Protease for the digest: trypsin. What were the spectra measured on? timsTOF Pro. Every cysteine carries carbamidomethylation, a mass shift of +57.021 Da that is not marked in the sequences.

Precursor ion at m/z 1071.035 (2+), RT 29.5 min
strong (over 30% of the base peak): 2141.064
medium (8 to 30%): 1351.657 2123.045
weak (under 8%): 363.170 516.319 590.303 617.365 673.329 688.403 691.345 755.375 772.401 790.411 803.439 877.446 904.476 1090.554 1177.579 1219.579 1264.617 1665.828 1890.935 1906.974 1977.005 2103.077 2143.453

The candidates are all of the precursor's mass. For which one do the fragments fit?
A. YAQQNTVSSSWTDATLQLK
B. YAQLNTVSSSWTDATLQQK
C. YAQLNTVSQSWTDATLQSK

Choice B (YAQLNTVSSSWTDATLQQK).

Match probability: 99%
Peaks accounted for:
- b3, 363.170
- y4, 516.319
- b5, 590.303
- y5, 617.365
- b6-H2O, 673.329
- y6, 688.403
- b6, 691.345
- b7-H2O, 772.401
- b7, 790.411
- y7, 803.439
- b8, 877.446
- y8, 904.476
- y9, 1090.554
- y10, 1177.579
- b11-H2O, 1219.579
- y11, 1264.617
- y12, 1351.657
- y15, 1665.828
- y17, 1906.974
- precursor, 2141.064